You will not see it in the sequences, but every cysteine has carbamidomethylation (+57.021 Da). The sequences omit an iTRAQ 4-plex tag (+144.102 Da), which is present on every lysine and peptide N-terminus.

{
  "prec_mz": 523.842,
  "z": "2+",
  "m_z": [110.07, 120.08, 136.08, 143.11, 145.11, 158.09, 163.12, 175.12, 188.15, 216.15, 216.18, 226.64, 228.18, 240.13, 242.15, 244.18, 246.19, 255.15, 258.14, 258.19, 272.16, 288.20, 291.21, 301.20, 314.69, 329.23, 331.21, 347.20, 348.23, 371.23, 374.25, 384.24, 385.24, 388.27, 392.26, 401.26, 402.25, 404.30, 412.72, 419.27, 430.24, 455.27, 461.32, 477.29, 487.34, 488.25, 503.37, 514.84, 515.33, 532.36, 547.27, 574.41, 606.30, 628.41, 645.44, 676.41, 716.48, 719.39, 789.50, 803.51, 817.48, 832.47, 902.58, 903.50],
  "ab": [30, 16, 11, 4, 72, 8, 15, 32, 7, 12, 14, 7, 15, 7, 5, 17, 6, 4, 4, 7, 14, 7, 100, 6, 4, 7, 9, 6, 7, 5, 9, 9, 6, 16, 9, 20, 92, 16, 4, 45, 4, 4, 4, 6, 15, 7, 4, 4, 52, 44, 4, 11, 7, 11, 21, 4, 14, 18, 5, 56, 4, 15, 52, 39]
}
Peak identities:
- y(1)+, 291.21
- y(2)+, 419.27
- y(3)+, 532.36
- y(4)+, 645.44
- y(5)+, 716.48
- y(6)+, 803.51
- b(1)+, 244.18
- b(2)+, 331.21
- b(3)+, 402.25
- b(4)+, 515.33
- b(5)+, 628.41
- y(2)-H2O+, 401.26
- b(3)-H2O+, 384.24
- a(1)+, 216.18
- a(3)+, 374.25
- a(4)+, 487.34
- precursor-H2O++, 514.84
- int IQ, 242.15
- int SAL, 272.16
- int SALI, 385.24
- tag ion, 145.11
Top hit: VSALIQK (confident)
PTMs: only the fixed ones
Monoisotopic mass: 1045.6739 Da
Source protein: Bleomycin hydrolase (Blmh, Q8R016)
Location: 11-17
Observed mass: 1045.669 Da
Residues the ladder does not order: none

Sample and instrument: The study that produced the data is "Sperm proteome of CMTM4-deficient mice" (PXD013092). The sample originates from Mus musculus. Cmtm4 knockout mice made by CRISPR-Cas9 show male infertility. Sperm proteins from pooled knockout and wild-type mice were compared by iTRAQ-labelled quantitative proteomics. Sample details: material: sperm; itraq mix: Cmtm4 knockout and wild type. Protein digestion was performed with trypsin. Measured on Q Exactive.